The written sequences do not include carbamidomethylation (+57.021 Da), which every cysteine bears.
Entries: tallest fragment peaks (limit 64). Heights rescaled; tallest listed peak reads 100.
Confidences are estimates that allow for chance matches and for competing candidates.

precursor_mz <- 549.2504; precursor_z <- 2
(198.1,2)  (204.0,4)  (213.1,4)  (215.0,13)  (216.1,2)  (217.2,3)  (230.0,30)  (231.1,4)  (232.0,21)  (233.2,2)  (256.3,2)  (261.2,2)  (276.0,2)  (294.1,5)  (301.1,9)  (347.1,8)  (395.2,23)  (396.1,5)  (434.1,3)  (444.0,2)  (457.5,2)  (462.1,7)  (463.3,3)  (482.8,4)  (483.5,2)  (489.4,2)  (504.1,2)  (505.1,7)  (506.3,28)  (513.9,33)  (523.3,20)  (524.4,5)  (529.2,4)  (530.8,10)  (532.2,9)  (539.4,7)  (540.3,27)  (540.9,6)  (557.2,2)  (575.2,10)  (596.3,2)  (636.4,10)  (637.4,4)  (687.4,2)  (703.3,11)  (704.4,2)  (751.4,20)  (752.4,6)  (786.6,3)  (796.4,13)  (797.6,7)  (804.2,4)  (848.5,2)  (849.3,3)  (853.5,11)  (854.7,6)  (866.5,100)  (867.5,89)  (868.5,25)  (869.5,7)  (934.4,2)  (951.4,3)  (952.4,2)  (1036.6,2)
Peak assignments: [(204.0, "a2"), (232.0, "b2"), (294.1, "y2"), (347.1, "b3"), (395.2, "y3"), (396.1, "y3 iso1"), (462.1, "b4"), (463.3, "b4 iso1"), (506.3, "y4-17"), (513.9, "y8^2"), (523.3, "y4"), (524.4, "y4 iso1"), (540.3, "prec-18^2"), (557.2, "b5-18"), (575.2, "b5"), (636.4, "y5"), (637.4, "y5 iso1"), (703.3, "b6"), (704.4, "b6 iso1"), (751.4, "y6"), (752.4, "y6 iso1"), (804.2, "b7"), (848.5, "y7-18"), (849.3, "y7-17"), (866.5, "y7"), (934.4, "b8-17"), (951.4, "b8"), (952.4, "b8 iso1")]
Candidates, best first:
#1 ACDDIQTFK: 0.99
Elemental formula: C46H72N12O17S
Monoisotopic mass: 1096.4859 Da
Bonds covered: 8 of 8
Taxon: Thermaerobacillus caldiproteolyticus
Neutral mass: 1096.486 Da
Order taken from the database: none

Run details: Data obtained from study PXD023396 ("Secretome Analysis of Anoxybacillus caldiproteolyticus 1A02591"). Material from Thermaerobacillus caldiproteolyticus was analysed. The digesting enzyme was trypsin. How were the spectra acquired? On LTQ Orbitrap Elite, using CID. Low-resolution MS/MS; allow 0.5 m/z on fragment masses.